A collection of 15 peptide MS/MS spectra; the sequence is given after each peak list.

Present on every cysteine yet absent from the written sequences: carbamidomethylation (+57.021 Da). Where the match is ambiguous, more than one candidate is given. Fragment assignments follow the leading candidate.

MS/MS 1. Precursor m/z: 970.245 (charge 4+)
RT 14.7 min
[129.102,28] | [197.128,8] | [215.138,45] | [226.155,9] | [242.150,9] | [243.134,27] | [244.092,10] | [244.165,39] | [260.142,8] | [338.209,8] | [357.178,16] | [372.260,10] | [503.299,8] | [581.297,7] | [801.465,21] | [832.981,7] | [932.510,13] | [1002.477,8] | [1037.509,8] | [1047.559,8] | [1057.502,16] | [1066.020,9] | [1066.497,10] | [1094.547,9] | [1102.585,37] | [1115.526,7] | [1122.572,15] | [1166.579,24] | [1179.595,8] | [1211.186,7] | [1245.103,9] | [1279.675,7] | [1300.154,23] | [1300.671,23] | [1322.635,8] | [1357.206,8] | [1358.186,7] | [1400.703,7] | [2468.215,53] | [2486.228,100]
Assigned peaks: 244.17 = y2; 372.26 = y3; 503.30 = y4; 801.47 = y7; 932.51 = y8; 1166.58 = y10; 1279.68 = y11; 243.13 = b2; 2486.23 = b23; 1300.15 = b24++; 129.10 = y1-H2O; 226.16 = y2-H2O; 338.21 = b3-H2O; 581.30 = b5-H2O; 2468.22 = b23-H2O; 215.14 = a2; 242.15 = IQ internal; 244.09 = QD internal; 260.14 = MK internal; 357.18 = IQD internal
Possible sequences:
  EIIQDVTLHDLDVANARPQGGQDILSM[Oxidation]MGQLMKPK, strong
  EIIQDVTLHDLDVANARPQGGQDILSMM[Oxidation]GQLMKPK, very weak
Calculated monoisotopic mass: 3876.9536 Da
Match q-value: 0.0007
Neutral mass: 3876.951 Da

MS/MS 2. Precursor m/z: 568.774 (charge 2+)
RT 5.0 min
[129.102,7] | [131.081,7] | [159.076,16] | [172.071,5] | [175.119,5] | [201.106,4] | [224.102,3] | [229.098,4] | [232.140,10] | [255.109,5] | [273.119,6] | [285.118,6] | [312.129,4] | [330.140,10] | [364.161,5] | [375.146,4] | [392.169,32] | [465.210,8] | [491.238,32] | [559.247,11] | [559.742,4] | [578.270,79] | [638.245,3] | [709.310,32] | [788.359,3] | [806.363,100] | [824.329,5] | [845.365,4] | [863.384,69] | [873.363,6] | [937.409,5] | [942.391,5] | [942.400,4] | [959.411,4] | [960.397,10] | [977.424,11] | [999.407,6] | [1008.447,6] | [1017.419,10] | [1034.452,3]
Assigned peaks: 638.25 = y5; 824.33 = y6; 937.41 = y7; 1008.45 = y8; 129.10 = y1-H2O
Possible sequences:
  KALWCSEDK, strong
Calculated monoisotopic mass: 1135.5332 Da
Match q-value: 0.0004
Neutral mass: 1135.533 Da

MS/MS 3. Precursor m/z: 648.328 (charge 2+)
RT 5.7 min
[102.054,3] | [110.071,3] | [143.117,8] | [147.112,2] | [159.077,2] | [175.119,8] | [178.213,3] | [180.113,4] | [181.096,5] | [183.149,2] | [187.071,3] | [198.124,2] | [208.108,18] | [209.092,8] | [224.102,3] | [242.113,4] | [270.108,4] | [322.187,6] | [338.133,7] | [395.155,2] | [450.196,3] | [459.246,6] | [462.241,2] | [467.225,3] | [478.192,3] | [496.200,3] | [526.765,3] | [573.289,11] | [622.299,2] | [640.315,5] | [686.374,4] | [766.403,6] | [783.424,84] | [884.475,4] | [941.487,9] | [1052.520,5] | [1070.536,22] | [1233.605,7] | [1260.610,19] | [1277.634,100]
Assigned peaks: 175.12 = y1; 322.19 = y2; 459.25 = y3; 573.29 = y4; 686.37 = y5; 783.42 = y6; 884.48 = y7; 941.49 = y8; 1070.54 = y9; 766.40 = y6-NH3; 462.24 = y8-H2O++; 1052.52 = y9-H2O; 526.77 = y9-H2O++; 208.11 = b2-H2O; 209.09 = b2-NH3; 338.13 = b3-NH3; 395.16 = b4-NH3; 496.20 = b5-NH3; 198.12 = a2; 159.08 = GT internal; 187.07 = EG internal; 102.05 = immonium E; 110.07 = immonium H
Possible sequences:
  QPEGTPLNHFR, very strong
Calculated monoisotopic mass: 1294.6418 Da
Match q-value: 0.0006
Neutral mass: 1294.641 Da

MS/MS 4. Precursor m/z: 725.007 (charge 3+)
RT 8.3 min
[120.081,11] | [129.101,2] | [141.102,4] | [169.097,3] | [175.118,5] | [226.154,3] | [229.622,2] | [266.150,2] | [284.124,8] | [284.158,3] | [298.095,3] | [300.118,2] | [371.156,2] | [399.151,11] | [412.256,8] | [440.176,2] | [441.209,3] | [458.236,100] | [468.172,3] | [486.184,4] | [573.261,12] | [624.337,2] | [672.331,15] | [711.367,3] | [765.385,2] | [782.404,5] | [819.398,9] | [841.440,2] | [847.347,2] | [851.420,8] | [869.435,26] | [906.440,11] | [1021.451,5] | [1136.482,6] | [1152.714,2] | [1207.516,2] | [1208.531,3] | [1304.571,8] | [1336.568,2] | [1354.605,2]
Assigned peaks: 175.12 = y1; 458.24 = y4; 229.62 = y4++; 573.26 = y5; 672.33 = y6; 819.40 = y7; 906.44 = y8; 1021.45 = y9; 1136.48 = y10; 1207.52 = y11; 1304.57 = y12; 226.15 = b2; 412.26 = b4; 624.34 = b6; 711.37 = b7; 782.40 = b8; 869.44 = b9; 1354.61 = b14; 441.21 = y4-NH3; 765.39 = b8-NH3; 851.42 = b9-H2O; 841.44 = a9; 141.10 = PA-CO internal; 169.10 = PA internal; 266.15 = PSV-H2O internal; 284.12 = PAD internal; 284.16 = PSV internal; 300.12 = PDS internal; 371.16 = PDSA internal; 399.15 = PADD internal; 486.18 = PADDS internal; 120.08 = immonium F
Possible sequences:
  KPSVPDSASPADDSFVDPGER, very strong
Calculated monoisotopic mass: 2171.9971 Da
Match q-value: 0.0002
Neutral mass: 2171.999 Da

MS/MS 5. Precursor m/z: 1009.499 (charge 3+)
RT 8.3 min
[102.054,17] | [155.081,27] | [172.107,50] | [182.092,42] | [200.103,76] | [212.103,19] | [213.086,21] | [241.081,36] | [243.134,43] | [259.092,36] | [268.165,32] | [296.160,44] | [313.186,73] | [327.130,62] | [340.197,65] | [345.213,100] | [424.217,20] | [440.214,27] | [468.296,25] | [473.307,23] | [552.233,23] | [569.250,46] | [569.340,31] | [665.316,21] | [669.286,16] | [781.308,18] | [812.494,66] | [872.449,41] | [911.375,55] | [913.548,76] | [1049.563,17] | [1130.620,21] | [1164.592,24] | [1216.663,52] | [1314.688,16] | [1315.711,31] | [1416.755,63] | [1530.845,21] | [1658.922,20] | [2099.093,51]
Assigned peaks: 345.21 = y3; 473.31 = y4; 812.49 = y7; 913.55 = y8; 1216.66 = y11; 1315.71 = y12; 1416.76 = y13; 1658.92 = y15; 1049.56 = y19++; 200.10 = b2; 313.19 = b3; 182.09 = b2-H2O; 296.16 = b3-NH3; 424.22 = b4-H2O; 911.38 = b9-H2O; 172.11 = a2; 212.10 = PN internal; 213.09 = DP internal; 241.08 = EE-H2O internal; 243.13 = IE internal; 259.09 = EE internal; 327.13 = PDN internal; 340.20 = PNK internal; 440.21 = PDNI internal; 468.30 = PNKK internal; 102.05 = immonium E
Possible sequences:
  QAIEEEGGDPDNIELTVSTDTPNKKPTK, strong
Calculated monoisotopic mass: 3025.4728 Da
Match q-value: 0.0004
Neutral mass: 3025.475 Da

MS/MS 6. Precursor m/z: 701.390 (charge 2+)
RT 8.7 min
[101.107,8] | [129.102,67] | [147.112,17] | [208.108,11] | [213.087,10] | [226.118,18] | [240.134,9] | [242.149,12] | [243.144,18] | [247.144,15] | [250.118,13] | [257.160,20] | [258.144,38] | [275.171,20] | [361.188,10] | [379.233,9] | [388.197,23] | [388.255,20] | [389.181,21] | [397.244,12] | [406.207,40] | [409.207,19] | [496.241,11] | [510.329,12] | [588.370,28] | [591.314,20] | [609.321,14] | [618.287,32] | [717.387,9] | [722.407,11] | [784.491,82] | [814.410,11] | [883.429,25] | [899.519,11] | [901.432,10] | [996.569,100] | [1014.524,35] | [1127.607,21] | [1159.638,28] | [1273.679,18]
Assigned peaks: 147.11 = y1; 275.17 = y2; 388.26 = y3; 588.37 = y5; 784.49 = y7; 899.52 = y8; 996.57 = y9; 1159.64 = y10; 1273.68 = y11; 243.14 = b2; 406.21 = b3; 618.29 = b5; 814.41 = b7; 901.43 = b8; 1014.52 = b9; 1127.61 = b10; 129.10 = y1-H2O; 257.16 = y2-H2O; 258.14 = y2-NH3; 226.12 = b2-NH3; 388.20 = b3-H2O; 389.18 = b3-NH3; 883.43 = b8-H2O; 101.11 = a1; 213.09 = PD internal; 242.15 = IQ internal; 397.24 = PVSI internal; 409.21 = PDPV internal; 496.24 = PDPVS internal; 510.33 = PVSII internal; 609.32 = PDPVSI internal
Possible sequences:
  KNYPDPVSIIQK, very strong
Calculated monoisotopic mass: 1400.7664 Da
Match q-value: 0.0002
Neutral mass: 1400.765 Da

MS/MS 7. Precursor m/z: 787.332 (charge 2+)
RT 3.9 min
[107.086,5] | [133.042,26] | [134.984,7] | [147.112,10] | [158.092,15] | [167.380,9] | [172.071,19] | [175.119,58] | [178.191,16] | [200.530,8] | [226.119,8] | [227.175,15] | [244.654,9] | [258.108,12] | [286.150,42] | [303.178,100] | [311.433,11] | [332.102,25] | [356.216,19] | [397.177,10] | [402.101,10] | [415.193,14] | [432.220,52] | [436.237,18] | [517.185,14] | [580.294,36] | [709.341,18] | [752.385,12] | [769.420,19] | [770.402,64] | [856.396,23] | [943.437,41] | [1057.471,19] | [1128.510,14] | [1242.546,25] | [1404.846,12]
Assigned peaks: 147.11 = y1; 436.24 = y4; 580.29 = y6; 709.34 = y7; 856.40 = y8; 943.44 = y9; 1057.47 = y10; 1128.51 = y11; 1242.55 = y12; 172.07 = b2; 332.10 = b3; 517.19 = b5; 133.04 = immonium C(cam)
Possible sequences:
  NGCNANSFEGSSTTK, very strong
Calculated monoisotopic mass: 1572.6474 Da
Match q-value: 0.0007
Neutral mass: 1572.649 Da

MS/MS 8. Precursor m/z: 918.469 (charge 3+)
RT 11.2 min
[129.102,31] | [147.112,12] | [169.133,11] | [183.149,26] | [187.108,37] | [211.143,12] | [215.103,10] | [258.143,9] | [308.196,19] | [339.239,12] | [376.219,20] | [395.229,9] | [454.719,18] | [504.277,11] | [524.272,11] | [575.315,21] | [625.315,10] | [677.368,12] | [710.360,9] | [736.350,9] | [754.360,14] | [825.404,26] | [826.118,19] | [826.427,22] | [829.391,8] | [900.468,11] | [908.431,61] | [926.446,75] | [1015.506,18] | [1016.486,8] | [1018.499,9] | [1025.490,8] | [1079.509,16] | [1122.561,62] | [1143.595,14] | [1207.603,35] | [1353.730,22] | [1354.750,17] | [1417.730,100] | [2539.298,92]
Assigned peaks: 147.11 = y1; 376.22 = y3; 504.28 = y4; 575.32 = y5; 1079.51 = y9; 1207.60 = y10; 1417.73 = y12; 2539.30 = y23; 215.10 = b2; 129.10 = y1-H2O; 258.14 = y2-NH3; 1015.51 = y9-CH4SO; 1143.60 = y10-CH4SO; 1353.73 = y12-CH4SO; 187.11 = a2; 308.20 = PPL internal; 339.24 = PIK internal; 395.23 = PPLS internal; 524.27 = PPLSE internal; 625.32 = PPLSET internal
Possible sequences:
  DVPPLSETEATPVPIKDM[Oxidation]EIAQTQK, strong
Calculated monoisotopic mass: 2752.3841 Da
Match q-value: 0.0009
Neutral mass: 2752.385 Da

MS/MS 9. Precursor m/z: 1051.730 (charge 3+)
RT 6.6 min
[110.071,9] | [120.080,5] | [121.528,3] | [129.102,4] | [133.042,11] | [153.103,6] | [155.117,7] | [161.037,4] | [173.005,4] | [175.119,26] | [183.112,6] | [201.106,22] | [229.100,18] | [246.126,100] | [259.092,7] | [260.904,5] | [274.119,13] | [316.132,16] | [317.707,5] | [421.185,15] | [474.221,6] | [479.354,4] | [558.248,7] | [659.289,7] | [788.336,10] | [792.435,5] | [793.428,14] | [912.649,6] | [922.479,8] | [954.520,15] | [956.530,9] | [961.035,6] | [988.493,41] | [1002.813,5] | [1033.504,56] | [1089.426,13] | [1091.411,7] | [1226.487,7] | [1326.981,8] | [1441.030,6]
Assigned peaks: 421.19 = y3; 558.25 = y4; 659.29 = y5; 788.34 = y6; 1089.43 = y9; 1226.49 = y10; 274.12 = b2; 129.10 = y1-H2O; 133.04 = a1; 246.13 = a2; 316.13 = PMS internal; 110.07 = immonium H
Possible sequences:
  CIPMSWTCDKEDDCEHGEDETHCNK, strong
Calculated monoisotopic mass: 3152.1675 Da
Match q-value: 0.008
Neutral mass: 3152.168 Da

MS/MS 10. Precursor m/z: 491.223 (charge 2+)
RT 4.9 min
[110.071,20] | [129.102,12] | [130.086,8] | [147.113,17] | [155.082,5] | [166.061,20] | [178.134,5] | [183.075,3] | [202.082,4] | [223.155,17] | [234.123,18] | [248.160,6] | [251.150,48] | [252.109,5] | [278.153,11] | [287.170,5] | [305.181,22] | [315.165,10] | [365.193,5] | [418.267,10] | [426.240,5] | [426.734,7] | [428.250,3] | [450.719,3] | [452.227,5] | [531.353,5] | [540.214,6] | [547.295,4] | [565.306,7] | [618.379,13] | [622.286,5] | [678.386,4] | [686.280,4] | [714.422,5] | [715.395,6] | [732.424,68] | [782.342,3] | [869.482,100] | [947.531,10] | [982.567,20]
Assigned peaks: 147.11 = y1; 278.15 = y2; 540.21 = y4; 782.34 = y6; 129.10 = y1-H2O; 130.09 = y1-NH3; 183.08 = b2-NH3; 686.28 = b6-H2O
Possible sequences:
  QAEIM[Oxidation]DMK, strong
Calculated monoisotopic mass: 980.4307 Da
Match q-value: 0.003
Neutral mass: 980.431 Da

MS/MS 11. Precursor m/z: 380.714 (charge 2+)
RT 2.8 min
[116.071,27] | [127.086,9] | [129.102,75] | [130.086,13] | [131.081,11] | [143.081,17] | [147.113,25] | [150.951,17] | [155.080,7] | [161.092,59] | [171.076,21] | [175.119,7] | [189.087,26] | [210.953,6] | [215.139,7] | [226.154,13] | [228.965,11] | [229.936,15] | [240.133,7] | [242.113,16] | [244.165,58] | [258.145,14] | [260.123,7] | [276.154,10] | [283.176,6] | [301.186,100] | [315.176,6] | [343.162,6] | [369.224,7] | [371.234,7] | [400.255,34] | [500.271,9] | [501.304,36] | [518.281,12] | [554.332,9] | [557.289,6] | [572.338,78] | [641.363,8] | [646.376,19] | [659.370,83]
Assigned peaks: 147.11 = y1; 244.17 = y2; 301.19 = y3; 400.26 = y4; 501.30 = y5; 572.34 = y6; 659.37 = y7; 189.09 = b2; 260.12 = b3; 129.10 = y1-H2O; 130.09 = y1-NH3; 226.15 = y2-H2O; 283.18 = y3-H2O; 554.33 = y6-H2O; 641.36 = y7-H2O; 171.08 = b2-H2O; 242.11 = b3-H2O; 343.16 = b4-H2O; 161.09 = a2; 127.09 = GP-CO internal; 155.08 = GP internal; 240.13 = TVG-H2O internal; 258.15 = TVG internal
Possible sequences:
  TSATVGPK, very strong
Calculated monoisotopic mass: 759.4127 Da
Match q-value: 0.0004
Neutral mass: 759.413 Da

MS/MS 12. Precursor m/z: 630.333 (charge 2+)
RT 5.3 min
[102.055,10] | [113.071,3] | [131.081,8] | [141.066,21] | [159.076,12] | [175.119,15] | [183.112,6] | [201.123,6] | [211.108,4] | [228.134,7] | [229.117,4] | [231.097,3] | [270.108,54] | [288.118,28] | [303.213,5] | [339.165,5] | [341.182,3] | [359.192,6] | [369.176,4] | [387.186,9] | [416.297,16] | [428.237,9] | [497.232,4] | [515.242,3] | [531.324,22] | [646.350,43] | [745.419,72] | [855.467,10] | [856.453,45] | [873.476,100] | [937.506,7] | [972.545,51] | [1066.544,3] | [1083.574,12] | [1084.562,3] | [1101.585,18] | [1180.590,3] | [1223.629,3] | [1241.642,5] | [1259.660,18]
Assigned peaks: 175.12 = y1; 303.21 = y2; 416.30 = y3; 531.32 = y4; 646.35 = y5; 745.42 = y6; 873.48 = y7; 972.55 = y8; 1101.59 = y9; 159.08 = b2; 288.12 = b3; 387.19 = b4; 515.24 = b5; 855.47 = y7-H2O; 856.45 = y7-NH3; 428.24 = y7-H2O++; 1083.57 = y9-H2O; 1084.56 = y9-NH3; 141.07 = b2-H2O; 270.11 = b3-H2O; 369.18 = b4-H2O; 497.23 = b5-H2O; 131.08 = a2; 359.19 = a4; 1259.66 = prec; 201.12 = EV-CO internal; 211.11 = EV-H2O internal; 228.13 = VQ internal; 229.12 = EV internal; 231.10 = TE internal; 102.06 = immonium E
Possible sequences:
  GTEVQVDDIKR, very strong
Calculated monoisotopic mass: 1258.6517 Da
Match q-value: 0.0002
Neutral mass: 1258.651 Da

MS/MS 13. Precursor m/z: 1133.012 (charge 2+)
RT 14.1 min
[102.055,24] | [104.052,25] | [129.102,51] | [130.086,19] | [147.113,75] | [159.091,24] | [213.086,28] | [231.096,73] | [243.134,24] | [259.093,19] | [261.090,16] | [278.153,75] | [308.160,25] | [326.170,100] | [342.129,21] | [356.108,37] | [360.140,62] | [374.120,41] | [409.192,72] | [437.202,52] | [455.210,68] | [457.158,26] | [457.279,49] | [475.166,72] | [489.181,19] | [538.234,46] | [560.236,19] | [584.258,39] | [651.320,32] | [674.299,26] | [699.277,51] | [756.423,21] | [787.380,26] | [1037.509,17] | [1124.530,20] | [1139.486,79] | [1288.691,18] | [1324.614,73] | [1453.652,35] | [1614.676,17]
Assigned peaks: 147.11 = y1; 278.15 = y2; 409.19 = y3; 538.23 = y4; 651.32 = y5; 1139.49 = y9; 1324.61 = y11; 1453.65 = y12; 326.17 = b3; 455.21 = b4; 584.26 = b5; 699.28 = b6; 1614.68 = b14; 129.10 = y1-H2O; 130.09 = y1-NH3; 308.16 = b3-H2O; 437.20 = b4-H2O; 213.09 = TE-H2O internal; 231.10 = TE internal; 243.13 = LE internal; 259.09 = EE internal; 261.09 = EM internal; 342.13 = TEE-H2O internal; 356.11 = EED-H2O internal; 360.14 = TEE internal; 374.12 = EED internal; 475.17 = TEED internal; 489.18 = TEEE internal; 102.06 = immonium E; 104.05 = immonium M
Possible sequences:
  [Gln->pyro-Glu]-QITEEDLEGKTEEEIEMMK, very strong
Calculated monoisotopic mass: 2264.0076 Da
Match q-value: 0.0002
Neutral mass: 2264.009 Da

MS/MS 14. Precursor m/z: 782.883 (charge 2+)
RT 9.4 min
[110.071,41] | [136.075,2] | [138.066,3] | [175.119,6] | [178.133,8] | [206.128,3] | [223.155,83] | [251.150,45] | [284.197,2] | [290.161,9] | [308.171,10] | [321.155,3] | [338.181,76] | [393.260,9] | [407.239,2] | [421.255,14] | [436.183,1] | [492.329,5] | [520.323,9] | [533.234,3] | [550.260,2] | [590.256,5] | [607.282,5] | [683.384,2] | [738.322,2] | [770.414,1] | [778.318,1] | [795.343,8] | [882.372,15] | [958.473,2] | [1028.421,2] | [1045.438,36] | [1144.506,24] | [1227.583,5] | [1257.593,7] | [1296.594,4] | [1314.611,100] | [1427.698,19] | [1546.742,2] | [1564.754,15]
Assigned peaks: 175.12 = y1; 338.18 = y2; 550.26 = y4; 607.28 = y5; 738.32 = y6; 795.34 = y7; 882.37 = y8; 1045.44 = y9; 1144.51 = y10; 1257.59 = y11; 1314.61 = y12; 1427.70 = y13; 251.15 = b2; 308.17 = b3; 421.26 = b4; 520.32 = b5; 683.38 = b6; 770.41 = b7; 958.47 = b9; 1227.58 = b12; 321.16 = y2-NH3; 436.18 = y3-NH3; 533.23 = y4-NH3; 590.26 = y5-NH3; 778.32 = y7-NH3; 1296.59 = y12-H2O; 290.16 = b3-H2O; 223.16 = a2; 393.26 = a4; 492.33 = a5; 1564.75 = prec; 284.20 = IGL internal; 110.07 = immonium H; 136.08 = immonium Y
Possible sequences:
  HIGLVYSGMGPDYR, very strong
Calculated monoisotopic mass: 1563.7504 Da
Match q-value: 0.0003
Neutral mass: 1563.751 Da

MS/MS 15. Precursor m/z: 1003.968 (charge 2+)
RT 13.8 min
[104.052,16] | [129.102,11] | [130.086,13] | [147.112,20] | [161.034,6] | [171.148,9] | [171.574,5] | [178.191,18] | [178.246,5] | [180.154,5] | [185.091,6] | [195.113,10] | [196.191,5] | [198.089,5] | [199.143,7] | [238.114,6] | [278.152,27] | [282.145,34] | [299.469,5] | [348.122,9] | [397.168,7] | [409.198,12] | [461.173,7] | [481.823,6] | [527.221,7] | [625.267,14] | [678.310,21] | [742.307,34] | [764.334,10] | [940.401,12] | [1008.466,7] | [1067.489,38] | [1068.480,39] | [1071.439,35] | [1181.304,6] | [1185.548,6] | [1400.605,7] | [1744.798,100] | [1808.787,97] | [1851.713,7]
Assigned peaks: 147.11 = y1; 278.15 = y2; 625.27 = y5; 1067.49 = y9; 764.33 = y13++; 1808.79 = y16; 199.14 = b2; 129.10 = y1-H2O; 130.09 = y1-NH3; 1744.80 = y16-CH4SO; 171.15 = a2; 282.15 = PPS internal; 348.12 = TDM internal; 104.05 = immonium M
Possible sequences:
  VVPPSPM[Oxidation]TDPTMLTDMMK, strong
Calculated monoisotopic mass: 2005.9233 Da
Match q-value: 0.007
Neutral mass: 2005.921 Da

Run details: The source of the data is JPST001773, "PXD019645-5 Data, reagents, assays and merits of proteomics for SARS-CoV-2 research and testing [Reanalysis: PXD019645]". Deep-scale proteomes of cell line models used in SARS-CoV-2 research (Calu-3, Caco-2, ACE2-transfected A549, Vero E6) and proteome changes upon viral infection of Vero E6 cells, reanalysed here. Digestion enzyme: trypsin. The measurements were made on Orbitrap Fusion Lumos.